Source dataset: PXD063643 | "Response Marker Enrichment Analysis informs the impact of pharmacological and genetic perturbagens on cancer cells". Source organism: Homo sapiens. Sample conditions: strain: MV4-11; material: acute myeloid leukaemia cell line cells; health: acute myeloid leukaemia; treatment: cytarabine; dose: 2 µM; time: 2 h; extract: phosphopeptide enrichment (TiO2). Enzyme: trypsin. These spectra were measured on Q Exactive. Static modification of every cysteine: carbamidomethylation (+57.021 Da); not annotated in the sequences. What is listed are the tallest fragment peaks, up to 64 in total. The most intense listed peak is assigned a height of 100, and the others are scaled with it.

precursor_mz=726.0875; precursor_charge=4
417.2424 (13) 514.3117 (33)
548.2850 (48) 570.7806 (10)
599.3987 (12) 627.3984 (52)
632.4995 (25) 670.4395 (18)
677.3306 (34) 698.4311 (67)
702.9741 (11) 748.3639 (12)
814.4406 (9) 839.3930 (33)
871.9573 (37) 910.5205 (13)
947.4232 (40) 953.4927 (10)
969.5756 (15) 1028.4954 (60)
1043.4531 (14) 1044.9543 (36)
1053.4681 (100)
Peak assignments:
y3	417.24
b4	514.31
y4	548.29
a5	599.40
b5	627.40
a6	670.44
y5	677.33
b6	698.43
y6	748.36
b13(2+)	814.44
b14(2+)	871.96
b8	910.52
y15-98(2+)	947.42
b17-98(2+)	1028.50
y17-98(2+)	1053.47
Potential peptides:
  RPLFLAPDFDRWLDES(ph)DAEMELR (90%)
Mods: phosphorylation on S16 | Molecular formula: C126H190N33O42PS | Monoisotopic mass: 2900.3204 Da | From protein: Very-long-chain (3R)-3-hydroxyacyl-CoA dehydratase 3 (HACD3, Q9P035) | Residues: 99-121 | Precursor neutral mass: 2900.321 Da | Residues the ladder does not order: R1-F4, P7-D8, F9-L13, E15-D17, E21-R23